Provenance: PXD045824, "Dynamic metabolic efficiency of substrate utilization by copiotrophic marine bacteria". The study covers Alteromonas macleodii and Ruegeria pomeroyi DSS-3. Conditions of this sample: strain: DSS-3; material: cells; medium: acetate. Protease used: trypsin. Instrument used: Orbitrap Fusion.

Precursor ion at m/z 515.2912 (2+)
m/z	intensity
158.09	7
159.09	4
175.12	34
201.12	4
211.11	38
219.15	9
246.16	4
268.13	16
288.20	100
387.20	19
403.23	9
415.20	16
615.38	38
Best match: ERELVDIR
Match probability: 90%
Competing matches: none
Modifications: none | Calculated monoisotopic mass: 1028.5615 Da | Precursor error: +6.2 ppm | Cleavages seen: 4 of 7 | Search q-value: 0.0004 | Source protein: Bacterial conjugation TrbI-like family protein (BFV95_4974, A0AB36FNC2)
Peak annotations:
158.09 y1-NH3
175.12 y1
288.20 y2
387.20 a3
403.23 y3
415.20 b3
615.38 y5